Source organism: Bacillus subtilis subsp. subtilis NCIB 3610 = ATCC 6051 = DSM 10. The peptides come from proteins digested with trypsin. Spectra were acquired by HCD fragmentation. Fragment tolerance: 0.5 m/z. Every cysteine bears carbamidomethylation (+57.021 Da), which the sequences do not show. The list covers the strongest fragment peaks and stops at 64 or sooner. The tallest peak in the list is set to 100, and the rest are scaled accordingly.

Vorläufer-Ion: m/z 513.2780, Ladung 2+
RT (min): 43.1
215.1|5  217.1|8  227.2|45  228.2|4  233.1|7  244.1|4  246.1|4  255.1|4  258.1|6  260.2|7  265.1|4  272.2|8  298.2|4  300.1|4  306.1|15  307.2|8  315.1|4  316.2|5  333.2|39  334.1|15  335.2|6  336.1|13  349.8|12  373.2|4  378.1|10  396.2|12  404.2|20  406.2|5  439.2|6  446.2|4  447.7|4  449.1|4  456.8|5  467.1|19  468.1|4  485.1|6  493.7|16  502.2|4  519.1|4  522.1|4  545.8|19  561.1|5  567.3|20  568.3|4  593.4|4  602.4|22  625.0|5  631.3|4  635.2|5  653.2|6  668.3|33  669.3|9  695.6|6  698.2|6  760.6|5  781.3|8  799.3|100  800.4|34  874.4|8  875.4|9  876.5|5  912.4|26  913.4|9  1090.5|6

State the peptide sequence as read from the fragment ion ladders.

Charge 2+ and m/z 513.2780 put the neutral mass of the precursor at 1024.541 Da.

y ladder, starting at 19.018 for water plus a proton, read from the C-terminus:
y2 333.2: +314.2 = a gap that could be K/Q + W
y3 404.2: +71.0 = A
y4 567.3: +163.1 = Y
y5 668.3: +101.0 = T
y6 799.3: +131.0 = M
y7 912.4: +113.1 = L/I
Whole peptide (MH+) minus the last y ion: 113.1 = L/I

These singly charged ions give only part of the sequence: LLMTYA[314.2 Da]. L is written for L/I.

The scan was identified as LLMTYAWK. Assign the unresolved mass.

WK accounts for the 314.2 gap (calc. 314.174).
Calculated mass 1024.542 Da; observed 1024.541 Da.

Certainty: 99%
Interpreted peaks: 227.2 [b2], 315.1 [y2-H2O], 316.2 [y2-NH3], 333.2 [y2], 404.2 [y3], 456.8 [y7^2], 567.3 [y4], 568.3 [y4 13C], 668.3 [y5], 669.3 [y5 13C], 781.3 [y6-H2O], 799.3 [y6], 800.4 [y6 13C], 912.4 [y7], 913.4 [y7 13C]